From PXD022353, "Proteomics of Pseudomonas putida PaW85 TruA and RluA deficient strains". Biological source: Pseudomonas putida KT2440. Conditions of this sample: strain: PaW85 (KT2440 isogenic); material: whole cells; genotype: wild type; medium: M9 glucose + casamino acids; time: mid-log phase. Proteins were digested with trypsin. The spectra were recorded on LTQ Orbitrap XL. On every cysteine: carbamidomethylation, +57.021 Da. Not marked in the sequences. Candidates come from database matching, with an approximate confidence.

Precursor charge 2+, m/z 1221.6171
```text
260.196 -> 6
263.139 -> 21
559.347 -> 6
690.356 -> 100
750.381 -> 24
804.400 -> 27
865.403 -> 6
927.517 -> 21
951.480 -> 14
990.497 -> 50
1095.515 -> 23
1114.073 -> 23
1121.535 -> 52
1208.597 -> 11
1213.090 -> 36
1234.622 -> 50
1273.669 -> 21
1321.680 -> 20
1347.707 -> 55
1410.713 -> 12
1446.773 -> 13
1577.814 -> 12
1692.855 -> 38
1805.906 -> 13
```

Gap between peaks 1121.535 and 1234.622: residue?
The gap comes to 113.087. The residue that fits is leucine or isoleucine (L/I), residue mass 113.084.

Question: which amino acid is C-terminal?
Lysine [K].

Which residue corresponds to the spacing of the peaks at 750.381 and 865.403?
It works out to 115.022, which fits aspartate (D) (residue mass 115.027).

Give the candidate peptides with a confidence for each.
YVMDKIDMVLLMSVNPGFGGQK
Assignment confidence: confident, 99%

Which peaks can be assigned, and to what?
263.139  b2
690.356  y7
750.381  b6
804.400  y8
865.403  b7
990.497  y10
1095.515  b9
1121.535  y11
1208.597  b10
1213.090  precursor-NH3++
1234.622  y12
1321.680  b11
1347.707  y13
1446.773  y14
1577.814  y15
1692.855  y16
1805.906  y17

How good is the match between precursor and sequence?
The error is +1.6 ppm, given a calculated m/z of 1221.6151.

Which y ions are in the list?
y7, y8, y10, y11, y12, y13, y14, y15, y16 and y17.

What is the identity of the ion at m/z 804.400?
That peak, m/z 804.400, is y8: the last 8 residues (NPGFGGQK), charge 1+.

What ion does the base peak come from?
m/z 690.356 is assigned as y7, that is, the last 7 residues (PGFGGQK), charge 1+.